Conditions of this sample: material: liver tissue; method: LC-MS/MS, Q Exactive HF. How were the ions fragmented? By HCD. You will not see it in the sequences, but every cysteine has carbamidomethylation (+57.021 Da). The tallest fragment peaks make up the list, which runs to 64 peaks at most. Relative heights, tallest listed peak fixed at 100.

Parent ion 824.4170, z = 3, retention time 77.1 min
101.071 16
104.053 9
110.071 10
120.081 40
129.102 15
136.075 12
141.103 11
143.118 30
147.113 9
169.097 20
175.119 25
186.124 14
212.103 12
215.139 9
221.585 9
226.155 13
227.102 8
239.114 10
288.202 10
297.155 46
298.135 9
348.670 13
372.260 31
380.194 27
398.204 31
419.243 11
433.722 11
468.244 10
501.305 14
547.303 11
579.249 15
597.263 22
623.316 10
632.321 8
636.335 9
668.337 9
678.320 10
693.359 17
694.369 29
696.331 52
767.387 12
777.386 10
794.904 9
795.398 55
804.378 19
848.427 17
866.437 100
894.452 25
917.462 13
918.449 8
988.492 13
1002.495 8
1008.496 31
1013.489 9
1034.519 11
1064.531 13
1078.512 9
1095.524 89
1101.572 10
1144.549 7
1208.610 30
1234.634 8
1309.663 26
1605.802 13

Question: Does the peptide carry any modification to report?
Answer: No modifications to list.

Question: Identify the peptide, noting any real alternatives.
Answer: HTGDSVVVAPAQTLSNAEFQMLR [secure, 99%]

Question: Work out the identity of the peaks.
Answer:
ion	m/z
b9	866.437
y9	1095.524
b8	795.398
b7	696.331
int. PAQ	297.155
imm F	120.081
y8	1008.496
b8^2+	398.204
y10	1208.610
y5	694.369
y11	1309.663
y7	894.452
y1	175.119
b6	597.263
int. AP	169.097
b9-H2O	848.427
imm Q	101.071
b6-H2O	579.249
y14	1605.802
b7^2+	348.670
int. AP-CO	141.103
y3	419.243
y4	547.303
b11	1034.519
b9^2+	433.722
y2	288.202
imm H	110.071
b8-H2O	777.386
b13-H2O^2+	623.316
b7-H2O	678.320
b2	239.114
int. TL	215.139
a7	668.337
y14-NH3^2+	794.904
y9-NH3	1078.512
imm M	104.053
b13^2+	632.321